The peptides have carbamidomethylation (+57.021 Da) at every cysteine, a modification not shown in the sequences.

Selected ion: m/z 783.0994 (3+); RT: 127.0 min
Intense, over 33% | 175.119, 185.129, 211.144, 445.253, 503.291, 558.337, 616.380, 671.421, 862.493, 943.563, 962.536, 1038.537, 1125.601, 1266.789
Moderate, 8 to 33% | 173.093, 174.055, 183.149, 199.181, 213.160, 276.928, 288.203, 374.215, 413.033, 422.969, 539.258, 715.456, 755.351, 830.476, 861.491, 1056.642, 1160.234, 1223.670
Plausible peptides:
1) ALATADPNAGQAPLIIDVLSQLR 90%
Elemental formula: C103H175N29O33; Monoisotopic mass: 2346.2907 Da; Share of listed intensity explained: 36%; Bond coverage: 10 of 22; Observed mass: 2346.276 Da
Peaks accounted for: 175.119 (y1), 185.129 (b2), 288.203 (y2), 503.291 (y4), 539.258 (int. PNAGQA), 616.380 (y5), 715.456 (y6), 830.476 (y7), 943.563 (y8), 1056.642 (y9), 1266.789 (y11)

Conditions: Sample source (organism): Microbacterium sp. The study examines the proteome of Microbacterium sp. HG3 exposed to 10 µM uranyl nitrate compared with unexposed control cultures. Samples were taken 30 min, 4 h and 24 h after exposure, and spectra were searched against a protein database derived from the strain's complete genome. Sample details: strain: HG3. The digesting enzyme was trypsin. The mass spectrometer was Q Exactive HF.